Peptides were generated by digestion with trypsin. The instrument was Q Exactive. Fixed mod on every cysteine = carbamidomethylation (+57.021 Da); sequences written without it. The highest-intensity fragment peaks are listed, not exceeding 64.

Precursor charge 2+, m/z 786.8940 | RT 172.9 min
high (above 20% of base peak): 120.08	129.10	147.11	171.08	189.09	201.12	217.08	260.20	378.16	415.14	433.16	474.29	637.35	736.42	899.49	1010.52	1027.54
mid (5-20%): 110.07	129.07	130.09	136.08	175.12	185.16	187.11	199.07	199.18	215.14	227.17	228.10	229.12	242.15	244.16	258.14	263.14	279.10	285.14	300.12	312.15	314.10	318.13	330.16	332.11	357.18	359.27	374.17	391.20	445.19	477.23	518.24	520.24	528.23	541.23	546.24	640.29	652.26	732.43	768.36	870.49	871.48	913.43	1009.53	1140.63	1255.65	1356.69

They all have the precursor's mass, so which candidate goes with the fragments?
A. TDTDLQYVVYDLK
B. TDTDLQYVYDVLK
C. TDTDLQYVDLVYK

B, i.e. TDTDLQYVYDVLK.

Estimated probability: 99%
Peak labels: b2 (217.08), y7 (899.49), y5 (637.35), b4 (433.16), y6 (736.42), a2 (189.09), y2 (260.20), internal VYD (378.16), y1 (147.11), y1-H2O (129.10), y8-NH3 (1010.52), y8 (1027.54), y4 (474.29), internal DL-CO (201.12), b4-H2O (415.14), internal YVYD (541.23), y3 (359.27), y9 (1140.63), Imm-Y (136.08), y1-NH3 (130.09), internal LQ (242.15), b5 (546.24), b2-H2O (199.07), b3-H2O (300.12), internal TDL (330.16), b3 (318.13), internal DL (229.12), y10 (1255.65), internal YV (263.14), b5-H2O (528.23), internal DTD (332.11), internal DTD-H2O (314.10), y11 (1356.69), internal VYDV (477.23), a5 (518.24), y8-H2O (1009.53), internal TDL-H2O (312.15), internal QYV (391.20), internal DLQY (520.24), internal YD (279.10), internal DLQ (357.18), internal DTDL (445.19)